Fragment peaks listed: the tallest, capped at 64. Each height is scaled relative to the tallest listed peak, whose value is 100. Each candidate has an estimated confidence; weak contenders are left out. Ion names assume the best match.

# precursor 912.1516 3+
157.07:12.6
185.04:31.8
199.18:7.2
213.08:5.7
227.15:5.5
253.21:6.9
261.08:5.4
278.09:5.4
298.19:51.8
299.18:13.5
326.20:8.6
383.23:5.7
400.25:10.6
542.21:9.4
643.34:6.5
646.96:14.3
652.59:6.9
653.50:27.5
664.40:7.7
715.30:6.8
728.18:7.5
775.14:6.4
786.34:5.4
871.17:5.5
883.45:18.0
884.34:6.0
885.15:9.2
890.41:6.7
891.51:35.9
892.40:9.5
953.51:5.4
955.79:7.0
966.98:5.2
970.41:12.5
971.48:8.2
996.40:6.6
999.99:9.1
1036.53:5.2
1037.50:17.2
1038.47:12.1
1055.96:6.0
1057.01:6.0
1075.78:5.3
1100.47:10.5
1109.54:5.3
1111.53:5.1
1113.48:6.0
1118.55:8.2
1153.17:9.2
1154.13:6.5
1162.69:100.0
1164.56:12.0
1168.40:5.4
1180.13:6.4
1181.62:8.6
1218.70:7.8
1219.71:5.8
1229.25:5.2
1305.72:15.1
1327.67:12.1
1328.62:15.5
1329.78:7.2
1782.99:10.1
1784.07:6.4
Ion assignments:
mz,ion
400.25,y_3 +PRK
715.30,y_6 +SEV
883.45,y_8 +PA
970.41,y_9 +S
1327.67,y_12 +PLF
664.40,y_12++
891.51,y_16++
999.99,y_18++ +SE
1055.96,y_19++ +L
1113.48,y_20++ +D
775.14,y_21+++ +P
1218.70,y_22++ +L
185.04,b_2 +AI
298.19,b_3 +L
1118.55,b_21++
953.51,y_9-NH3
1100.47,y_10-NH3
1153.17,y_21-H2O++
157.07,a_2
884.34,y_8 isotope
971.48,y_9 isotope
Possible identities:
* AILLPDLSEPNNEPLFSPASEVPRK isolated at M+1 (confidence 85%)
* none of these (confidence 15%)
Modifications: none
Molecular formula: C123H197N31O39
Monoisotopic mass: 2732.4385 Da
Taxon: Homo sapiens
Measured neutral mass: 2733.433 Da (M+1 peak)
Order not fixed by the main ion series: A1-I2, S8-E9, P10-E13, P14-F16, P18-A19, S20-E21, P23-K25

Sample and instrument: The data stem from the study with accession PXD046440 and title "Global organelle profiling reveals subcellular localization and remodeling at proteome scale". The study covers Homo sapiens and Human coronavirus OC43. The study maps the subcellular location of human proteins by immuno-capture of organelles and subcellular structures from HEK293 cells carrying CRISPR-introduced endogenous tags, followed by mass spectrometry. It also profiles how protein localization changes after infection with coronavirus OC43. A centrifugation-based nuclear/organelle/cytosol fractionation complements the immunoprecipitations. Sample conditions: strain: HEK293; material: cells. Protease for the digest: trypsin. The instrument was Orbitrap Fusion Lumos, and the fragmentation method was HCD. Low-resolution MS/MS; allow 0.5 m/z on fragment masses.